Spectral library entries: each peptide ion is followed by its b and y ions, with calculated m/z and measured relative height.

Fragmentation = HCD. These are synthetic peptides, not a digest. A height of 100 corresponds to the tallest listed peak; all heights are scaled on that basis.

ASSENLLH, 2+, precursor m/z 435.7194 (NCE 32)
156.077 100 y1
159.076 24 b2
269.161 44 y2
356.685 2 y6^2
382.245 13 y3
400.201 1 y7^2
496.288 30 y4
625.330 19 y5
712.362 30 y6
799.394 12 y7

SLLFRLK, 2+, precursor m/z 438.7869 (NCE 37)
147.113 10 y1
201.123 28 b2
260.197 9 y2
314.207 2 b3
338.729 6 y5^2
395.271 1 y6^2
416.298 10 y3
563.366 63 y4
617.377 3 b5
676.450 100 y5
789.535 3 y6

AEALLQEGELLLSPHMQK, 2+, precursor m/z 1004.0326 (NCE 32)
147.113 6 y1
201.087 35 b2
272.124 100 b3
275.171 9 y2
385.208 50 b4
406.212 18 y3
498.292 15 b5
543.271 24 y4
626.351 4 b6
640.324 96 y5
727.356 61 y6
755.393 11 b7
811.932 3 y14^2
812.415 4 b8
840.440 34 y7
941.457 5 b9
953.524 26 y8
1054.542 9 b10
1066.608 22 y9
1167.626 5 b11
1195.650 11 y10
1252.672 50 y11
1381.714 37 y12
1509.773 26 y13
1622.857 15 y14

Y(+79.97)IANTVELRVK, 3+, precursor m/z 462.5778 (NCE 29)
147.113 11 y1
246.181 4 y2
258.187 1 y4^2
357.121 12 b2
372.242 3 y6^2
402.282 5 y3
422.766 21 y7^2
479.788 19 y8^2
515.306 100 y9^2
571.848 14 y10^2
643.249 2 b5
644.409 49 y5
743.477 24 y6
844.525 19 y7

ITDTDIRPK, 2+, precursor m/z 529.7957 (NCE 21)
215.139 47 b2
244.166 12 y2
330.166 10 b3
365.216 3 y6^2
400.267 10 y3
422.730 30 y7^2
431.214 6 b4
456.743 2 b8^2
473.254 63 y8^2
513.351 35 y4
546.241 22 b5
628.378 17 y5
659.325 2 b6
729.425 26 y6
815.426 13 b7
844.452 100 y7
945.500 34 y8

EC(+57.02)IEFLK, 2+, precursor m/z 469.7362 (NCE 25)
147.113 47 y1
260.197 32 y2
290.081 16 b2
325.200 3 y5^2
403.165 3 b3
405.215 14 y6^2
407.265 62 y3
536.308 100 y4
649.392 98 y5
679.276 3 b5
809.423 9 y6

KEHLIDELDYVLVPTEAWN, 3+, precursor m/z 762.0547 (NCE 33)
133.061 79 y1
319.140 33 y2
368.703 1 b6^2
390.177 3 y3
395.204 4 b3
433.224 6 b7^2
489.766 5 b8^2
508.288 8 b4
519.220 2 y4
547.280 51 b9^2
621.372 13 b5
628.812 93 b10^2
678.346 100 b11^2
717.320 33 y6
734.888 63 b12^2
736.399 9 b6
784.422 31 b13^2
816.389 6 y7
832.948 1 b14^2
865.441 9 b7
883.472 2 b15^2
978.525 7 b8
983.512 2 b17^2
1076.552 2 b18^2
1093.552 25 b9
1256.616 21 b10
1355.684 16 b11
1468.768 5 b12
1567.837 2 b13

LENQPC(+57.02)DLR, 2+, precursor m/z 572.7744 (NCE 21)
175.119 3 y1
243.134 20 b2
288.203 7 y2
357.177 8 b3
403.230 2 y3
451.711 29 y7^2
485.235 36 b4
516.232 6 y8^2
563.261 3 y4
660.313 100 y5
742.319 1 b6
788.372 8 y6
857.346 3 b7
902.415 27 y7
970.430 2 b8
1031.458 2 y8

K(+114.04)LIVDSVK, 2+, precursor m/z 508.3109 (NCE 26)
147.113 24 y1
246.181 2 y2
333.213 17 y3
356.229 27 b2
448.240 17 y4
469.313 29 b3
547.309 42 y5
568.382 9 b4
660.393 100 y6
683.409 11 b5
770.441 4 b6
773.477 21 y7
869.509 10 b7

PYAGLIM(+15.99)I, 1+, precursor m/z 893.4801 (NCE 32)
261.123 40 b2
279.137 32 y2
332.160 26 b3
389.182 54 b4
392.221 18 y3
502.266 100 b5
615.350 35 b6
633.364 7 y6
762.385 6 b7

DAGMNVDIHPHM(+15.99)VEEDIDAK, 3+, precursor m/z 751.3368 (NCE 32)
147.113 25 y1
187.071 60 b2
218.150 65 y2
244.093 100 b3
333.177 21 y3
375.133 5 b4
446.261 22 y4
489.176 4 b5
561.288 7 y5
588.245 5 b6
601.772 7 y10^2
650.298 24 y11^2
690.330 7 y6
717.319 5 b13^2
718.827 10 y12^2
775.369 13 y13^2
816.356 3 b8
819.373 11 y7
832.883 19 y14^2
882.417 13 y15^2
918.441 9 y8
939.439 21 y16^2
953.415 3 b9
960.417 3 b17^2
1033.469 7 y18^2
1065.477 6 y9
1202.536 8 y10
1299.589 31 y11
1436.647 3 y12

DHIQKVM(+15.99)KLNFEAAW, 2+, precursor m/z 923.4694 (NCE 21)
750.387 18 b12^2
785.906 36 b13^2
821.424 100 b14^2
865.956 18 y14^2